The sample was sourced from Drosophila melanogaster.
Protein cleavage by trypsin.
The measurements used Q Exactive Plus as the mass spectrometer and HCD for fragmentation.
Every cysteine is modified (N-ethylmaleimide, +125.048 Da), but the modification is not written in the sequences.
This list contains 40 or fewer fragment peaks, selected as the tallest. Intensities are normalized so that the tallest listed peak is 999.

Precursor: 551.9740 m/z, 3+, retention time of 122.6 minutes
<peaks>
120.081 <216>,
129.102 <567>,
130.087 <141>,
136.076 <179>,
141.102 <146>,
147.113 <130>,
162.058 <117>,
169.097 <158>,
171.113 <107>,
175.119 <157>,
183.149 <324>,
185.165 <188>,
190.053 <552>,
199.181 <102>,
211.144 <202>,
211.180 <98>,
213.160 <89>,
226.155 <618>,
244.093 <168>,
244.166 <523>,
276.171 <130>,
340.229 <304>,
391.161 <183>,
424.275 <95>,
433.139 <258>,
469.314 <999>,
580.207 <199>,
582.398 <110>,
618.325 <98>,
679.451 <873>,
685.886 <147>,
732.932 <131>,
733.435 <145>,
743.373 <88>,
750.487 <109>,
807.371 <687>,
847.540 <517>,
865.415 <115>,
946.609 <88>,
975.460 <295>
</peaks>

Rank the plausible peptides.
(+42.01)-M(+15.99)NEFKVPAPLPKPK
Match confidence: 99%
Other contenders: none

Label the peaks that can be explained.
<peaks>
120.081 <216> [immonium F],
129.102 <567> [y1-H2O],
130.087 <141> [y1-NH3],
136.076 <179> [?],
141.102 <146> [internal PA-CO],
147.113 <130> [y1],
162.058 <117> [a1],
169.097 <158> [internal PA],
171.113 <107> [?],
175.119 <157> [?],
183.149 <324> [internal PL-CO],
185.165 <188> [?],
190.053 <552> [b1],
199.181 <102> [?],
211.144 <202> [internal PL],
211.180 <98> [?],
213.160 <89> [?],
226.155 <618> [y2-H2O],
244.093 <168> [internal NE],
244.166 <523> [y2],
276.171 <130> [internal FK],
340.229 <304> [y6 2+],
391.161 <183> [internal NEF],
424.275 <95> [y8 2+],
433.139 <258> [b3],
469.314 <999> [y4],
580.207 <199> [b4],
582.398 <110> [y5],
618.325 <98> [?],
679.451 <873> [y6],
685.886 <147> [?],
732.932 <131> [y13 2+],
733.435 <145> [y13 2+ M+1],
743.373 <88> [b6-CH4SO],
750.487 <109> [y7],
807.371 <687> [b6],
847.540 <517> [y8],
865.415 <115> [?],
946.609 <88> [y9],
975.460 <295> [b8]
</peaks>

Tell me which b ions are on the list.
b1, b3, b4, b6 and b8.

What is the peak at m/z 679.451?
At m/z 679.451 the ion is y6, which denotes the last 6 residues (PLPKPK), charge 1+.